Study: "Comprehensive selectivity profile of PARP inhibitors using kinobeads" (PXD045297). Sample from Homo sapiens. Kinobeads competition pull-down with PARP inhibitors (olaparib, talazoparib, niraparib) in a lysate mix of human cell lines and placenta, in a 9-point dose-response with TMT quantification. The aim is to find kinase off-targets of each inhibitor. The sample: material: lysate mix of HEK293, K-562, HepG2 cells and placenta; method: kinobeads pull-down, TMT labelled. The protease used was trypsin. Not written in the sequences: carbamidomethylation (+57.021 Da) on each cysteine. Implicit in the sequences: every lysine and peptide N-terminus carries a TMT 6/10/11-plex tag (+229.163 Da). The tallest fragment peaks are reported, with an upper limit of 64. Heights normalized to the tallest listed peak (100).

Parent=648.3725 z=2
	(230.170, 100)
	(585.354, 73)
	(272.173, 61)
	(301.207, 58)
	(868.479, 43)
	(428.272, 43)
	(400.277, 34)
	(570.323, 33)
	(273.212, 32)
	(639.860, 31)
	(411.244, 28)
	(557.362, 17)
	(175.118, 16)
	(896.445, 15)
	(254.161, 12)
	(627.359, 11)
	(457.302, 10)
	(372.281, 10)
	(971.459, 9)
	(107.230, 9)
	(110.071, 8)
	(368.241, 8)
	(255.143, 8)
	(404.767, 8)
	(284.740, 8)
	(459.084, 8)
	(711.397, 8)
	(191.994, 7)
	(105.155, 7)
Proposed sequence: AVGQPADRPR, very strong, 99%
Calculated mass: 1294.7309 Da
Bond coverage: 7 of 9
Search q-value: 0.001
Source protein: Non-receptor tyrosine-protein kinase TYK2 (TYK2, P29597)
Protein positions: 361-370
Organism: Homo sapiens
Peak annotations:
175.118,y1
230.170,cleaved tag
254.161,y2-H2O
255.143,y2-NH3
272.173,y2
273.212,a1
301.207,b1
372.281,a2
400.277,b2
411.244,y3-NH3
428.272,y3
457.302,b3
557.362,a4
585.354,b4
639.860,precursor-NH3 2+
711.397,y6
868.479,b7